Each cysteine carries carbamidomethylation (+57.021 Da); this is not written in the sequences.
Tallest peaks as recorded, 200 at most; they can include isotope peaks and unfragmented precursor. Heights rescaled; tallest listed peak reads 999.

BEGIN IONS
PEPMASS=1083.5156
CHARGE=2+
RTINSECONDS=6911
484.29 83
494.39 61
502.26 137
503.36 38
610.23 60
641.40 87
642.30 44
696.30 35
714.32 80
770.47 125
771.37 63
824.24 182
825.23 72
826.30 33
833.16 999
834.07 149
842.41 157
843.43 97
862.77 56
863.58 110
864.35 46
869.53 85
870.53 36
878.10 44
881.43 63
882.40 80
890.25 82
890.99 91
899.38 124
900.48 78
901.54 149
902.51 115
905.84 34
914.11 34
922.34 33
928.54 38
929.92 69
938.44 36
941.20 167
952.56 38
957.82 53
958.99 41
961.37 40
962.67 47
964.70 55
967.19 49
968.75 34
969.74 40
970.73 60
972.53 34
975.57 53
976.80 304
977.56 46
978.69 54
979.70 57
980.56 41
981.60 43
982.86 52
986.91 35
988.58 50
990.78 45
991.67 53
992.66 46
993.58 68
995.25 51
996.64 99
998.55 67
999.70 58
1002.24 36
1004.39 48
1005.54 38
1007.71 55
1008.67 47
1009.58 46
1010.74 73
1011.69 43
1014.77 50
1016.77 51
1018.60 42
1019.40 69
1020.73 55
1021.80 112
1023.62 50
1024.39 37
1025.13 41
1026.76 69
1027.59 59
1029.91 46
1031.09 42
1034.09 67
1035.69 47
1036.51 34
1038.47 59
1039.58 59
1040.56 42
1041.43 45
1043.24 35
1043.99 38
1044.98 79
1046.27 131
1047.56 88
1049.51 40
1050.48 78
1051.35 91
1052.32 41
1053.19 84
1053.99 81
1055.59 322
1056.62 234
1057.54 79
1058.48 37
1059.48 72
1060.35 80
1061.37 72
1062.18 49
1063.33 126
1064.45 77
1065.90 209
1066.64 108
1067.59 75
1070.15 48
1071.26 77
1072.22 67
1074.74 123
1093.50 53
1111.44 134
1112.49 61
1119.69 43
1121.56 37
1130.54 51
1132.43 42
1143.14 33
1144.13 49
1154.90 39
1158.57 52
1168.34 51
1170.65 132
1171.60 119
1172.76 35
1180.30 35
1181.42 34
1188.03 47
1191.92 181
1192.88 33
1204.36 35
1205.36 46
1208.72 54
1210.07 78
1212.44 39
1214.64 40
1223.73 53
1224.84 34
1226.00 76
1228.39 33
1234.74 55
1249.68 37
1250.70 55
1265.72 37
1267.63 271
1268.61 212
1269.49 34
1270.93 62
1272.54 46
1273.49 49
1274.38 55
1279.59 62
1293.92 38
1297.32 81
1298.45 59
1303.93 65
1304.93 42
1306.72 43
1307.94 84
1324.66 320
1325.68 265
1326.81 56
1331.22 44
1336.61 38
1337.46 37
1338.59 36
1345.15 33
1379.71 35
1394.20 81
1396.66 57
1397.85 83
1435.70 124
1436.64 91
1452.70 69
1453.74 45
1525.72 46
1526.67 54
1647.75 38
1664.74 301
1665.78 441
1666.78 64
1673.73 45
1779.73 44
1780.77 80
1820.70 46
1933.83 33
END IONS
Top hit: LTATDPDQGPN(deam)GEVEFFLSK
Match probability: 98%
Elemental formula: C96H144N22O35; Share of listed intensity explained: 40%; Cleavages seen: 14 of 19; Protein match: Protocadherin-12 (PCDH12, Q9NPG4); Protein positions: 266-285; Precursor neutral mass: 2165.017 Da; Order not fixed by the main ion series: L1-T2, P6-D7, F17-K20
Peak identities: y4 at 494.39, y5 at 641.40, y6 at 770.47, y7 at 869.53, y8 at 998.55, y9 at 1055.59, y10 at 1170.65, y11 at 1267.63, y12 at 1324.66, y13 at 1452.70, y15 at 1664.74, y15(2+) at 833.16, y16 at 1779.73, y17(2+) at 941.20, y18(2+) at 976.80, b5 at 502.26, b7 at 714.32, b8 at 842.41, b9 at 899.38, b11 at 1111.44, b14 at 1396.66, b15 at 1525.72, y13-NH3 at 1435.70, y15-NH3 at 1647.75, b5-H2O at 484.29, b7-H2O at 696.30, b9-H2O at 881.43, b9-NH3 at 882.40, b11-H2O at 1093.50, b13-H2O at 1279.59, p-H2O(2+) at 1074.74, b5 isotope at 503.36, y5 isotope at 642.30, y6 isotope at 771.37, b8 isotope at 843.43, y7 isotope at 870.53, b9 isotope at 900.48, y9 isotope at 1056.62, b11 isotope at 1112.49, y10 isotope at 1171.60, y11 isotope at 1268.61, y12 isotope at 1325.68, y13-NH3 isotope at 1436.64, y13 isotope at 1453.74, b15 isotope at 1526.67

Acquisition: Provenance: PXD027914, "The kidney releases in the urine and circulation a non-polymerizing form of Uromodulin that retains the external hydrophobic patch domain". Species of origin: Homo sapiens. Experimental condition: method: Orbitrap Fusion Lumos, trypsin digest, CID. For digestion, trypsin was used. Which fragmentation method? CID. Fragment tolerance: 0.5 m/z.